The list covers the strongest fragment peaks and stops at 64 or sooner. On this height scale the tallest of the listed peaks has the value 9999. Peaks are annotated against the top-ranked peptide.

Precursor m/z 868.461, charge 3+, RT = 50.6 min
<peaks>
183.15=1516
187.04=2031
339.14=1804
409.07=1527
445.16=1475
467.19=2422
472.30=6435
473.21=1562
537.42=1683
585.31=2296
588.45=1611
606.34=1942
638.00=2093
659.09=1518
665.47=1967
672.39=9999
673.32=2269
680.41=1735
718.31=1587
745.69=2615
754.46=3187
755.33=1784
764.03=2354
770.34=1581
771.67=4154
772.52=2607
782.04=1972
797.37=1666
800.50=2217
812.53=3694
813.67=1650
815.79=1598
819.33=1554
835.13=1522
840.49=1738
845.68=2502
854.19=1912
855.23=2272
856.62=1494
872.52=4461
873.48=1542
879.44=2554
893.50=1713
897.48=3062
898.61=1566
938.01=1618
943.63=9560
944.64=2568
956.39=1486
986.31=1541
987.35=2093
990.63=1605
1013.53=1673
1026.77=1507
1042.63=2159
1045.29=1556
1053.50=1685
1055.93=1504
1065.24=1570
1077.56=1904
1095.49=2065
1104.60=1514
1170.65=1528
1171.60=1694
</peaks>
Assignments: 472.30 y4; 585.31 y5; 672.39 y6; 771.67 y7; 872.52 y8; 943.63 y9; 1042.63 y10; 1170.65 y11; 854.19 y16(2+); 606.34 b5; 897.48 b8; 1095.49 b10; 879.44 b8-18; 1077.56 b10-18; 754.46 y7-17 or y14(2+); 473.21 y4 13C; 673.32 y6 13C; 772.52 y7 13C; 873.48 y8 13C; 898.61 b8 13C; 944.64 y9 13C
Proposed peptides:
1) LTIDYYGAPTPIQQVATVSIPEAR - 90%
PTMs: none
Chemical formula: C118H187N29O37
Theoretical neutral mass: 2602.3643 Da
Backbone bonds with an ion: 11 of 23
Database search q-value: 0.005
Protein match: Ribosome-recycling factor (frr, B8I6D5)
Protein positions: 40-63
Organism: Ruminiclostridium cellulolyticum
Neutral mass: 2602.361 Da
Order taken from the database: L1-Y5, Y6-A8, P9-T10, P11-Q13, P21-R24

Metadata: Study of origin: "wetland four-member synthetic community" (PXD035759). Sample details: organism: Ruminiclostridium cellulolyticum + Desulfovibrio vulgaris + Methanospirillum hungatei + Methanosaeta concilii; strain: H10 + Hildenborough + JF-1 + GP6; material: cells (quad-culture cell pellet); medium: modified VM medium with 10 g/L cellulose. The protease here was trypsin. For these measurements the instrument was LTQ Orbitrap Elite and fragmentation was done by HCD. Expect fragment mass errors of up to 0.5 m/z.